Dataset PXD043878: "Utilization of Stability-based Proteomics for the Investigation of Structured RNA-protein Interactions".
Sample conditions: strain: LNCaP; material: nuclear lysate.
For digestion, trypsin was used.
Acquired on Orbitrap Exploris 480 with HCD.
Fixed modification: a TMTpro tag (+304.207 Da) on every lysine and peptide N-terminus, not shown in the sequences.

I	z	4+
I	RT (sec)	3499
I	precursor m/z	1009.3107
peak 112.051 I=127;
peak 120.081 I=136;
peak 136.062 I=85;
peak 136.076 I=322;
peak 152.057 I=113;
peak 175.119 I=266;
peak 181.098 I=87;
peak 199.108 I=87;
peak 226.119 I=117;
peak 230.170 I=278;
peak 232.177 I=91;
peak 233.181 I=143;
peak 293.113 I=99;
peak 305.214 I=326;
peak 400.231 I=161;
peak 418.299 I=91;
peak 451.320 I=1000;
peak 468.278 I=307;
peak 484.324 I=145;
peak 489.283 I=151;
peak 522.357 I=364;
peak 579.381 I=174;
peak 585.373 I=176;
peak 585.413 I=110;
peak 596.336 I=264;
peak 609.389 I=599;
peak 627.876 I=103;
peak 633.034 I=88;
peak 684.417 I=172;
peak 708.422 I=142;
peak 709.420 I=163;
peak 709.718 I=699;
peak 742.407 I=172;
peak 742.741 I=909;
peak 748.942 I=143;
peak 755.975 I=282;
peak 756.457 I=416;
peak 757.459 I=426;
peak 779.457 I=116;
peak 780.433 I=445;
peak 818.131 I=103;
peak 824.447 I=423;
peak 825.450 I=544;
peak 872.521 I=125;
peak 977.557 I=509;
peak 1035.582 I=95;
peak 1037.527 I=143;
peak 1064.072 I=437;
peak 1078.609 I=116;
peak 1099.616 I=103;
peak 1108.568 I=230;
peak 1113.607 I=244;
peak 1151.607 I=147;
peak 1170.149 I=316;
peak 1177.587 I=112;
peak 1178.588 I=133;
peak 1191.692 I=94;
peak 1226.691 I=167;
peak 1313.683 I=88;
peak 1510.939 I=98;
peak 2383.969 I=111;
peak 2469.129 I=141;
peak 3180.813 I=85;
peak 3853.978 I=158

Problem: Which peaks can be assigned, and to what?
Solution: y1 = 451.320 | y2 = 579.381 | y3 = 708.422 | y4 = 779.457 | y6 = 977.557 | y6^2 = 489.283 | y7 = 1078.609 | y8 = 1191.692 | y10^2 = 742.407 | b2^2 = 585.413 | b5 = 1510.939 | b5^2 = 755.975 | b9^3 = 633.034 | b11^2 = 1064.072 | b11^3 = 709.718 | b12^2 = 1113.607 | b12^3 = 742.741 | b13^2 = 1170.149 | b13^3 = 780.433 | b14^2 = 1226.691 | b14^3 = 818.131 | internal TP-H2O = 181.098 | internal TP = 199.108 | internal YE = 293.113 | Y immonium = 136.076 | intact tag = 305.214

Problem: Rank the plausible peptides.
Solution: KKPEDSPSDDDVLIVYELTPTAEQK (0.99)